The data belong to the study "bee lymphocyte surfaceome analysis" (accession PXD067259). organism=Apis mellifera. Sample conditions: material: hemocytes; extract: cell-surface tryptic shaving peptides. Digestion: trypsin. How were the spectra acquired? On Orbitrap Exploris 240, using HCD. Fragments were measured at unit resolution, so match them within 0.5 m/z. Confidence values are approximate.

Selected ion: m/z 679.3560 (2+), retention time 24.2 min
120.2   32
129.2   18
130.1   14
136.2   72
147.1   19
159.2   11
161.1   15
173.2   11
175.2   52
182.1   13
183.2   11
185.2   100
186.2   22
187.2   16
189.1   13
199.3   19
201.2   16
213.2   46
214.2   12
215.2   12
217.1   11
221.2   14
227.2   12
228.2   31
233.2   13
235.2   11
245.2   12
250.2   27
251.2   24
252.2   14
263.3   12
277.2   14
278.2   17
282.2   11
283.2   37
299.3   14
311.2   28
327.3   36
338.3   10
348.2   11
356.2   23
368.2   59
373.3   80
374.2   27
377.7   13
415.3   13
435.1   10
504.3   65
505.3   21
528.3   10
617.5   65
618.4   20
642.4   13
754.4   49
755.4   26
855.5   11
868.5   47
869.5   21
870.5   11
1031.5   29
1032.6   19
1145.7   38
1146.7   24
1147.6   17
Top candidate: VLNYNHLMPTR (0.99)
Monoisotopic mass: 1356.6972 Da; Precursor mass error: +0.2 ppm; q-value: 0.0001; Protein match: 60S ribosomal protein L27 (412266, A0A7M7GAD5); Taxon: Apis mellifera; Order not fixed by the main ion series: V1-L2, P9-T10
Annotated peaks: 175.2 is y1, 373.3 is y3, 504.3 is y4, 617.5 is y5, 754.4 is y6, 868.5 is y7, 435.1 is y7++, 1031.5 is y8, 1145.7 is y9, 213.2 is b2, 327.3 is b3, 356.2 is y3-NH3, 185.2 is a2, 299.3 is a3, 136.2 is imm Y, 374.2 is y3 isotope, 505.3 is y4 isotope, 618.4 is y5 isotope, 755.4 is y6 isotope, 869.5 is y7 isotope, 1032.6 is y8 isotope, 1146.7 is y9 isotope